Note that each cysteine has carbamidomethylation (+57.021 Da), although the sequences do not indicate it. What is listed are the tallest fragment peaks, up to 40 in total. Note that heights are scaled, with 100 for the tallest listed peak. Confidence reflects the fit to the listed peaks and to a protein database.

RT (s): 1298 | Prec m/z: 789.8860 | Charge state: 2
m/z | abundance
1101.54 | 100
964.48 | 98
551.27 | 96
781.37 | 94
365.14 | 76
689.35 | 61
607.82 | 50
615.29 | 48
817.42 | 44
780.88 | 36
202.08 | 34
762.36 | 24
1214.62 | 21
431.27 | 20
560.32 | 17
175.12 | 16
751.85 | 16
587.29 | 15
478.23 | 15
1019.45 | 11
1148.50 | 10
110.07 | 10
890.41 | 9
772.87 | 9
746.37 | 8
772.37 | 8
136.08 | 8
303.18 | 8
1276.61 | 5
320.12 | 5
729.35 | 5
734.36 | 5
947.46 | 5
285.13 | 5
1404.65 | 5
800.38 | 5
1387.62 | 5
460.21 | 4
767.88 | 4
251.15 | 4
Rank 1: SNYLHFQEEKQR, 99%
Mods: none; Formula: C69H103N21O22; Monoisotopic mass: 1577.7587 Da; Precursor error: -0.8 ppm; Matched intensity: 95%; Neutral mass: 1577.757 Da; Residues whose order the peaks leave open: none
What each peak is:
| m/z | ion |
|---|---|
| 1101.54 | y8 |
| 964.48 | y7 |
| 551.27 | y8++ |
| 781.37 | precursor-NH3++ |
| 365.14 | b3 |
| 689.35 | y5 |
| 607.82 | y9++ |
| 615.29 | b5 |
| 817.42 | y6 |
| 780.88 | precursor-H2O++ |
| 202.08 | b2 |
| 762.36 | b6 |
| 1214.62 | y9 |
| 431.27 | y3 |
| 560.32 | y4 |
| 175.12 | y1 |
| 587.29 | a5 |
| 478.23 | b4 |
| 1019.45 | b8 |
| 1148.50 | b9 |
| 110.07 | immonium H |
| 890.41 | b7 |
| 746.37 | y11++ |
| 136.08 | immonium Y |
| 303.18 | y2 |
| 734.36 | a6 |
| 947.46 | y7-NH3 |
| 285.13 | int HF |
| 1404.65 | b11 |
| 800.38 | y6-NH3 |
| 1387.62 | b11-NH3 |
| 460.21 | b4-H2O |
| 251.15 | int LH |

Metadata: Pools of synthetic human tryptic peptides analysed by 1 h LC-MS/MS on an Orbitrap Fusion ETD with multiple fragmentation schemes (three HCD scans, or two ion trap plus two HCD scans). Sample details: run type: standard. Fragmentation mode: HCD. Source: synthetic peptides.